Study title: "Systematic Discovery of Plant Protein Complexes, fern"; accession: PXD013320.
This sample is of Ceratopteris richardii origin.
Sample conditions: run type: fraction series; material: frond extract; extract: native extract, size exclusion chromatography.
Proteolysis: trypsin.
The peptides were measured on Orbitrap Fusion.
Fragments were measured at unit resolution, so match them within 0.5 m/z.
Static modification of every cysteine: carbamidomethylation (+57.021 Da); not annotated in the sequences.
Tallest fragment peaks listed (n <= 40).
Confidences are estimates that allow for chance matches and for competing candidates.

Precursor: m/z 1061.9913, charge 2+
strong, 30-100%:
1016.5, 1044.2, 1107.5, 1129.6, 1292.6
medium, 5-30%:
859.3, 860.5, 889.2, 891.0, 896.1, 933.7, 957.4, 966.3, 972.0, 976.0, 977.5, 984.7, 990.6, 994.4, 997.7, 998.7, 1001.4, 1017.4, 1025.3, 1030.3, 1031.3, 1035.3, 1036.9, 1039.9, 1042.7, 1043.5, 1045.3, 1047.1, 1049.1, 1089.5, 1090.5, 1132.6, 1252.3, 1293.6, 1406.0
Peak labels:
1016.5	y10
1129.6	y11
1292.6	y12
994.4	b8
1107.5	b9
1089.5	b9-H2O
1090.5	b9-NH3
1017.4	y10 13C
1293.6	y12 13C
Top candidate: NETEDEIYLPDTIDVSGGR
ID confidence: tentative, 60%